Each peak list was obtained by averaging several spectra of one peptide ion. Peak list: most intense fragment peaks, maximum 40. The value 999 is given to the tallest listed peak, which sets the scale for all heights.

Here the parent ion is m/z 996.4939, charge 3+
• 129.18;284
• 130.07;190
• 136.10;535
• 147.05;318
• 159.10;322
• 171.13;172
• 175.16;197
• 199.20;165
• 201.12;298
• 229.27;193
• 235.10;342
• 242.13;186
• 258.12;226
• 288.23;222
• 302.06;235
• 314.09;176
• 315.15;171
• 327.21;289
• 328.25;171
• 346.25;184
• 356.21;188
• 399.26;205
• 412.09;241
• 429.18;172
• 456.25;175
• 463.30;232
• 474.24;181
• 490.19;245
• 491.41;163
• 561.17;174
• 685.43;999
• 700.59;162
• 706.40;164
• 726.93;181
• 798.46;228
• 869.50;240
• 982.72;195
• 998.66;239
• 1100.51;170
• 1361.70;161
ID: YAVELSSVAYGATWQFDTEALPNDLVK
Posterior probability: 0.90
Alternative assignments: nothing close
Formula: C137H203N31O44
Calculated mass: 2986.4600 Da
Intensity explained: 44%
Bonds covered: 9 of 26
Order taken from the database: Y1-A2, V3-E4, L5-Q15, F16-T18, P22-N23, D24-V26
Ion assignments:
• 129.18;284 = y1-H2O
• 130.07;190 = unassigned
• 136.10;535 = imm. Y
• 147.05;318 = y1
• 159.10;322 = imm. W
• 171.13;172 = unassigned
• 175.16;197 = unassigned
• 199.20;165 = unassigned
• 201.12;298 = unassigned
• 229.27;193 = unassigned
• 235.10;342 = b2
• 242.13;186 = unassigned
• 258.12;226 = unassigned
• 288.23;222 = unassigned
• 302.06;235 = unassigned
• 314.09;176 = unassigned
• 315.15;171 = unassigned
• 327.21;289 = unassigned
• 328.25;171 = unassigned
• 346.25;184 = unassigned
• 356.21;188 = unassigned
• 399.26;205 = unassigned
• 412.09;241 = unassigned
• 429.18;172 = unassigned
• 456.25;175 = y4-H2O
• 463.30;232 = b4
• 474.24;181 = y4
• 490.19;245 = unassigned
• 491.41;163 = unassigned
• 561.17;174 = unassigned
• 685.43;999 = y6
• 700.59;162 = unassigned
• 706.40;164 = unassigned
• 726.93;181 = unassigned
• 798.46;228 = y7
• 869.50;240 = y8
• 982.72;195 = unassigned
• 998.66;239 = y9
• 1100.51;170 = unassigned
• 1361.70;161 = y12

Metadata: Sample: Zea mays. Fragmentation by HCD. Fragment tolerance: 0.5 m/z.